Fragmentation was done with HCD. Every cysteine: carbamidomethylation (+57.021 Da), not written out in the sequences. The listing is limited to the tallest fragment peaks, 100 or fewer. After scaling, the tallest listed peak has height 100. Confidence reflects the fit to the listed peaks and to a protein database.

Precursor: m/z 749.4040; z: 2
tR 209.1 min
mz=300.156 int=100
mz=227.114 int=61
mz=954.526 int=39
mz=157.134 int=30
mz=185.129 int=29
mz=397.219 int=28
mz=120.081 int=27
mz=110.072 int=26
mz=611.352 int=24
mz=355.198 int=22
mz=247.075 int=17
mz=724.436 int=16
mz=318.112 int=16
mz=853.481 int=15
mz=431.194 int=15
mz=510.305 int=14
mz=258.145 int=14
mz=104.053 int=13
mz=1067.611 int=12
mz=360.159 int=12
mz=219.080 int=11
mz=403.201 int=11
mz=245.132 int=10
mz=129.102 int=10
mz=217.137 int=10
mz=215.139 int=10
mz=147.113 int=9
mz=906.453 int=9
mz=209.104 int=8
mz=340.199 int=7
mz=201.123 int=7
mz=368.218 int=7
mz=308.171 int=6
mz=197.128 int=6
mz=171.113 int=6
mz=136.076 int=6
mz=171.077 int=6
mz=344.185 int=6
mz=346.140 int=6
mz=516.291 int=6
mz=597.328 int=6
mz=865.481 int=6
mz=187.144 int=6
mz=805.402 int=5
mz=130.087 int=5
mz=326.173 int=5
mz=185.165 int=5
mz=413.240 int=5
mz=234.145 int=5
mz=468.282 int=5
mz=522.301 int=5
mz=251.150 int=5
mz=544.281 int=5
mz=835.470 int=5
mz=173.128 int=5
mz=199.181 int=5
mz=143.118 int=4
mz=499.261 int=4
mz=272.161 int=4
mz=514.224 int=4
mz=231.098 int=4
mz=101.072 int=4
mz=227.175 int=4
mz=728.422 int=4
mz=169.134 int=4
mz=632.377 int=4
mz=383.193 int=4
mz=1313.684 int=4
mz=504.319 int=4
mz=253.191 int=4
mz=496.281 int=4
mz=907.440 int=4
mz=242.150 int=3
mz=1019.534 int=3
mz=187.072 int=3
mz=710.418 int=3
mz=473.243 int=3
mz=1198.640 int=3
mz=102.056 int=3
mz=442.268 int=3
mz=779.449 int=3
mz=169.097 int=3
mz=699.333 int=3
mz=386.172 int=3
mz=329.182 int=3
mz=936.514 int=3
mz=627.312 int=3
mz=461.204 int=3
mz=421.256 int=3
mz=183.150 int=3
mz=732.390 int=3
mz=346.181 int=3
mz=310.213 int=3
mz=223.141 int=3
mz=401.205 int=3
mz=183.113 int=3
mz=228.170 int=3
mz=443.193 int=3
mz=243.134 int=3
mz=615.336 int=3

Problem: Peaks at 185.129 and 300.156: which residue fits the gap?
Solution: A residue mass of 115.027, that of aspartate (D), matches the observed gap of 115.027.

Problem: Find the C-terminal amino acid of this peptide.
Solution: Alanine, i.e. A.

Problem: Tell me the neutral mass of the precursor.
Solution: Neutral mass = 2 × (m/z − 1.00728) = 1496.793 Da.

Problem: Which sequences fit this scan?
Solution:
1. LADMLTEITLGLHA [near certain, 99%]

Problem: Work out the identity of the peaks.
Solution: E immonium = 102.056 | M immonium = 104.053 | H immonium = 110.072 | int. LG-CO = 143.118 | a2 = 157.134 | int. LG = 171.113 | b2 = 185.129 | int. AD = 187.072 | int. LT-CO = 187.144 | int. LT-H2O = 197.128 | y2-H2O = 209.104 | int. LT = 215.139 | int. ML-CO = 217.137 | int. DM-CO = 219.080 | y2 = 227.114 | int. TE = 231.098 | int. EI = 243.134 | int. ML = 245.132 | int. DM = 247.075 | int. LH = 251.150 | a3 = 272.161 | b3 = 300.156 | int. GLH = 308.171 | int. ADM = 318.112 | int. LTE-H2O = 326.173 | y3 = 340.199 | int. LTE = 344.185 | int. MLT = 346.181 | int. DML = 360.159 | y4 = 397.219 | a4 = 403.201 | int. LGLH = 421.256 | b4 = 431.194 | int. DMLT = 461.204 | y5 = 510.305 | b5 = 544.281 | y6 = 611.352 | b6-H2O = 627.312 | y7 = 724.436 | y8-H2O = 835.470 | y8 = 853.481 | y9-H2O = 936.514 | y9 = 954.526 | y10 = 1067.611 | y12 = 1313.684